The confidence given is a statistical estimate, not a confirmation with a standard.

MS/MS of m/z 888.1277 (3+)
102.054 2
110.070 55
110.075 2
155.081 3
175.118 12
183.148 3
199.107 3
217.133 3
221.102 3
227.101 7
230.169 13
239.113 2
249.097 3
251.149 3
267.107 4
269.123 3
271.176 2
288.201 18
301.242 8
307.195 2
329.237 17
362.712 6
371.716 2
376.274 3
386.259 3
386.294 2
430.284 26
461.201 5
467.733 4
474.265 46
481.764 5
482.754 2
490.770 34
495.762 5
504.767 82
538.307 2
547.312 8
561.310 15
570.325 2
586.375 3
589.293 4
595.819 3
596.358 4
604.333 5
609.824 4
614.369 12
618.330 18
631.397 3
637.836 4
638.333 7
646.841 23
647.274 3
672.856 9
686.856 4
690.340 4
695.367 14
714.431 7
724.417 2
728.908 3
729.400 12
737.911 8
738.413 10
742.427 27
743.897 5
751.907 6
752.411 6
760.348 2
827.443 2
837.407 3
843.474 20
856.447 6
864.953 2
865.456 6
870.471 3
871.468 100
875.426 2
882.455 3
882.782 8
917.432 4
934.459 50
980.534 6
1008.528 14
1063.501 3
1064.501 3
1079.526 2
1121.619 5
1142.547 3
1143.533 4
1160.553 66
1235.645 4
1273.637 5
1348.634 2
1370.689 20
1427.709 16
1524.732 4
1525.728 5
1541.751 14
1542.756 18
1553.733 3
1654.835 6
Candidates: {"[+229.1629]-VTPSQEHLNGPLPEPFTN[+0.9840]GEIR": "99%"}
Precursor error: +0.4 ppm
Matched intensity: 84%
Peak identities:
imm. E: 102.05
imm. H: 110.07
internal GP: 155.08
y1: 175.12
internal TP: 199.11
internal PE: 227.10
whole tag: 230.17
internal EH-CO: 239.11
internal EH-H2O: 249.10
internal HL: 251.15
internal EH: 267.11
internal NGP: 269.12
y2-NH3: 271.18
y2: 288.20
a1: 301.24
b1: 329.24
b2: 430.28
internal PFTN[+0.9840]: 461.20
y8^2: 467.73
y4: 474.27
b7-H2O^2: 495.76
b7^2: 504.77
b8^2: 561.31
a4: 586.38
y5: 589.29
b4-H2O: 596.36
b4: 614.37
b9^2: 618.33
b10-H2O^2: 637.84
b10-NH3^2: 638.33
b10^2: 646.84
b11-NH3^2: 686.86
y6: 690.34
b11^2: 695.37
a5: 714.43
b5-H2O: 724.42
b5: 742.43
b12^2: 751.91
b12^2 M+1: 752.41
y7: 837.41
a6: 843.47
b14-NH3^2: 856.45
b14^2: 864.95
b6: 871.47
precursor-NH3^3: 882.46
precursor-NH3^3 M+1: 882.78
y8-NH3: 917.43
y8: 934.46
a7: 980.53
b7: 1008.53
y9: 1063.50
y9 M+1: 1064.50
b8: 1121.62
y10-H2O: 1142.55
y10-NH3: 1143.53
y10: 1160.55
b9: 1235.65
y11: 1273.64
y12: 1370.69
y13: 1427.71
y14-NH3: 1524.73
y14-NH3 M+1: 1525.73
y14: 1541.75
y14 M+1: 1542.76
y15: 1654.84

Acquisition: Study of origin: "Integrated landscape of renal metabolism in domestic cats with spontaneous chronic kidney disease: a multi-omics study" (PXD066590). In terms of species, the sample is from Felis catus. The sample: material: kidney cortex. The proteins were cleaved with trypsin. Data were collected on Orbitrap Fusion Lumos.